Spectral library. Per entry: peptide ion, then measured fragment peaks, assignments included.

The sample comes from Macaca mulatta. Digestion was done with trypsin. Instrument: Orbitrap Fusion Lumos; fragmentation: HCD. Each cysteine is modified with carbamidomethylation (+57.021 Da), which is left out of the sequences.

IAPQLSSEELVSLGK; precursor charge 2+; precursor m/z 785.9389
136.075,3%
157.133,8% a2
169.097,4% AP internal
178.209,43%
178.228,7%
185.129,6% b2
186.122,4% y2-H2O
198.123,9% PQ-CO internal
204.134,17% y2
204.725,3%
226.119,82% PQ internal
276.102,5%
280.321,3%
297.154,4% APQ internal
317.218,8% y3
339.203,29% PQL internal
341.616,3%
404.251,35% y4
410.239,6% b4
426.239,7% PQLS internal
503.322,12% y5
523.333,4%
546.246,5%
636.345,12% y12-H2O²⁺
685.366,25% y13-NH3²⁺
693.879,100% y13²⁺
724.217,4%
729.383,4%
729.913,5%
745.450,5% y7
771.359,5%
776.867,7%
874.491,7% y8
884.429,5%
961.518,16% y9
983.499,5%
1048.554,66% y10
1070.819,4%
1161.639,78% y11
1272.657,6% y12-NH3
1289.698,11% y12
1290.708,11% y12 iso1
1386.754,18% y13
Certainty: 99%